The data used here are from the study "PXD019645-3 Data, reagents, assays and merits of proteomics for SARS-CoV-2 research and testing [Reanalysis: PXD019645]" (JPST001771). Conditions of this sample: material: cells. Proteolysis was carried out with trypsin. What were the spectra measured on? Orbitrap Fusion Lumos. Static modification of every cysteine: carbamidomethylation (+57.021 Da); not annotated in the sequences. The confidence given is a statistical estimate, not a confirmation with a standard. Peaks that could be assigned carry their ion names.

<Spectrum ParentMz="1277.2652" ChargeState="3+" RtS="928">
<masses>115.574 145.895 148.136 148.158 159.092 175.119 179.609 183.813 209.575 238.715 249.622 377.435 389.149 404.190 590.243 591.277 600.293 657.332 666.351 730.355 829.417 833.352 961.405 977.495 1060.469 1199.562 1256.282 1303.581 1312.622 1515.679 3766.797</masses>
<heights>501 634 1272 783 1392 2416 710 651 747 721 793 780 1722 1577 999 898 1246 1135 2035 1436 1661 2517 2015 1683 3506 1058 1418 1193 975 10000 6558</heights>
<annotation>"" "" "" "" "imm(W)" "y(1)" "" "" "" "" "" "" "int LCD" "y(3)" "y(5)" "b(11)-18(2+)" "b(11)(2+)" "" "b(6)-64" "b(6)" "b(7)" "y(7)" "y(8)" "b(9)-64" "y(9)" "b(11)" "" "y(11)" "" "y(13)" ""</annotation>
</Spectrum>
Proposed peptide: IM[Oxidation]RPTDVPDTGLLCDLLWSDPDKDVQGWGENDR 0.90
Formula: C164H253N45O57S2
Calculated monoisotopic mass: 3828.7723 Da
Error: +0.4 ppm
Matched intensity: 68%
Bond coverage: 11 of 32
Measured neutral mass: 3828.774 Da
Residues the ladder does not order: I1-D6, P8-G11, L12-D20, P21-D22, K23-D24, G27-W28, G29-E30, N31-D32